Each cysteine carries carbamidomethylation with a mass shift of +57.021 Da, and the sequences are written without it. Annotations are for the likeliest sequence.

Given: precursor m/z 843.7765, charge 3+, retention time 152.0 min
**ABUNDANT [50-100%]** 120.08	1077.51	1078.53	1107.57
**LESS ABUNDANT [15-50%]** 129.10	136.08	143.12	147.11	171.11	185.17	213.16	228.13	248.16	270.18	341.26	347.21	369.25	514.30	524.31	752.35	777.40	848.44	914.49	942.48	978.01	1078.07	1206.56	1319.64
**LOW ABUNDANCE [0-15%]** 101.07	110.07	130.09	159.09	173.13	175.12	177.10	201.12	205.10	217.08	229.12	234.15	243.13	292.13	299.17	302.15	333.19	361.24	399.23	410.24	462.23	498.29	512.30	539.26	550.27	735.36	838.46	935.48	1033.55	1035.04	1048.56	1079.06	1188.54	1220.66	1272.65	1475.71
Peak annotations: immonium Q = 101.07 | immonium H = 110.07 | immonium F = 120.08 | y1-H2O = 129.10 | y1-NH3 = 130.09 | immonium Y = 136.08 | a2 = 143.12 | y1 = 147.11 | b2 = 171.11 | b3 = 228.13 | y2 = 248.16 | int. GFS = 292.13 | int. IAGG = 299.17 | y3 = 361.24 | b5 = 462.23 | y4 = 524.31 | y7 = 838.46 | y8-H2O = 935.48 | y18^2+ = 942.48 | y19^2+ = 978.01 | y21^2+ = 1078.07 | y10 = 1107.57 | y11 = 1220.66
Matches: {"GLGFSIAGGIGNQHIPGDNSIYITK": 0.99}
Modifications: none
Calculated mass: 2528.3023 Da
Backbone bonds with an ion: 13 of 24
Protein match: Disks large homolog 3 (DLG3, Q92796)
Residues whose order the peaks leave open: G1-L2, G8-H14, P16-D18, N19-I21

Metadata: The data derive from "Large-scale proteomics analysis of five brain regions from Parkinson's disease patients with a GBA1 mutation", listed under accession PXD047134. The biological source of the sample is Homo sapiens. The digestion used trypsin. Setup: Q Exactive HF, HCD.